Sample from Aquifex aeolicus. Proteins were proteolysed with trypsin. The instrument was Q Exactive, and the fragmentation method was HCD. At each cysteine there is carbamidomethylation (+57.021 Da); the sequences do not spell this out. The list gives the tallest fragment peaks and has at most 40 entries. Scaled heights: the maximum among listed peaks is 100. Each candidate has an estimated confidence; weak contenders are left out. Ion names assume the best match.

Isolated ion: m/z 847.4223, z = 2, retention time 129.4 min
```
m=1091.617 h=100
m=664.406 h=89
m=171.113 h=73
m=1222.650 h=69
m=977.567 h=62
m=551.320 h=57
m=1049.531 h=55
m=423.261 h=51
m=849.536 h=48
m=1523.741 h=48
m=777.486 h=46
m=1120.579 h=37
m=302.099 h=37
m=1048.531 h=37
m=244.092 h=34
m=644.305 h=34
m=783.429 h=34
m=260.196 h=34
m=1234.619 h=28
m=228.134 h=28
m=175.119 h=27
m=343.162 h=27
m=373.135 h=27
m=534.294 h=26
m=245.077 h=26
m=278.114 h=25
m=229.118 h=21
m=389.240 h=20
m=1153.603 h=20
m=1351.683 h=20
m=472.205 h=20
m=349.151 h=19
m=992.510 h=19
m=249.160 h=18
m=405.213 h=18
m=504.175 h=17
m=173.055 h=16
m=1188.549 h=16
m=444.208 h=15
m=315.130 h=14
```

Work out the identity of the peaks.
171.113: b2
173.055: GD internal
228.134: b3
244.092: NE internal
245.077: DE internal
260.196: y2
302.099: GDE internal
315.130: NEA internal
343.162: b4
373.135: AGDE internal
405.213: IQY internal
423.261: y3
444.208: a5
472.205: b5
504.175: EMNE internal
534.294: y4-NH3
551.320: y4
664.406: y5
777.486: y6
977.567: y8
1091.617: y9
1222.650: y10
1351.683: y11
1523.741: y13

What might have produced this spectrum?
VAGDEMNEAIIQYIK
Confidence in the match: strong

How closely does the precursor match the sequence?
Theoretical m/z 847.4269; mass error -5.4 ppm.

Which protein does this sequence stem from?
Cell shape-determining protein MreB (mreB, O67013), residues 186 to 200.

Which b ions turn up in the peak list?
b2, b3, b4 and b5.

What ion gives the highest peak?
m/z 1091.617, ion y9, the last 9 residues (NEAIIQYIK), charge 1+.